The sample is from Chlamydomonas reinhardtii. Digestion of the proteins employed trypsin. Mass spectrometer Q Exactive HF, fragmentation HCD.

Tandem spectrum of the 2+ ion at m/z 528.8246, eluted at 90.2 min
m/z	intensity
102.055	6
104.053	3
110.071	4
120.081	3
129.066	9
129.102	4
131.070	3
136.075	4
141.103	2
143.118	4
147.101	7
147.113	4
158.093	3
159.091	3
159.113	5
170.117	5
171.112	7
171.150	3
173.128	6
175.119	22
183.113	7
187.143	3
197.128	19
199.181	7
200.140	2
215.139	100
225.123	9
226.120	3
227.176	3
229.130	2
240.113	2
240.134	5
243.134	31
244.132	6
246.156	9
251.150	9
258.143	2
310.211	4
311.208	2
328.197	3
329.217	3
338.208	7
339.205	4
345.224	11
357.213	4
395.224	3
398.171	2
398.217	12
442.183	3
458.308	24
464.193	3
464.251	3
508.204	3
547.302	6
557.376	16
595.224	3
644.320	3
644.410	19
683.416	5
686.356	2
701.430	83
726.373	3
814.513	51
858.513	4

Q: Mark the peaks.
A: 175.119 is y1 +R, 246.156 is y2 +A, 345.224 is y3 +V, 458.308 is y4 +L, 557.376 is y5 +V, 644.410 is y6 +S, 701.430 is y7 +G, 814.513 is y8 +I, 243.134 is b2 +EI, 158.093 is y1-NH3, 229.130 is y2-NH3, 328.197 is y3-NH3, 683.416 is y7-H2O, 225.123 is b2-H2O, 338.208 is b3-H2O, 102.055 is a1, 215.139 is a2, 143.118 is internal-IG-CO, 171.112 is internal-IG, 199.181 is internal-II-CO, 227.176 is internal-II, 240.134 is internal-IGS-H2O, 258.143 is internal-IGS, 357.213 is internal-IGSV

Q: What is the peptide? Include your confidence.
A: EIIGSVLVAR
Est. probability: 0.99